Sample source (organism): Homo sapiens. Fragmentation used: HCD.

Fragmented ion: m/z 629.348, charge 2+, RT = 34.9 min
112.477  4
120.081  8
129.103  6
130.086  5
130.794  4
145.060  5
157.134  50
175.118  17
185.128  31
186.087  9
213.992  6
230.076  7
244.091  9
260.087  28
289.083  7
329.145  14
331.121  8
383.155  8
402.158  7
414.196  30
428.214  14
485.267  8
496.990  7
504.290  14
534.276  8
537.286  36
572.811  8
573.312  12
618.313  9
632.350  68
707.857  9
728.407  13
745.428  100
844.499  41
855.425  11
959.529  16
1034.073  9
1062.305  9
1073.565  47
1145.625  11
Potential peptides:
- LANDVIQNSKR, probability 99%
Mods: none
Monoisotopic mass: 1256.6837 Da
Matched intensity: 70%
Bond coverage: 8 of 10
Precursor neutral mass: 1256.681 Da
Stretches of unproven order: N8-K10
Fragment matches:
mz,ion
157.134,a(2)
175.118,y(1)
185.128,b(2)
186.087,AN internal
230.076,ND internal
329.145,NDV internal
414.196,b(4)
504.290,y(4)
537.286,y(9)^2
572.811,y(10)^2
632.350,y(5)
728.407,y(6)-17
745.428,y(6)
844.499,y(7)
959.529,y(8)
1073.565,y(9)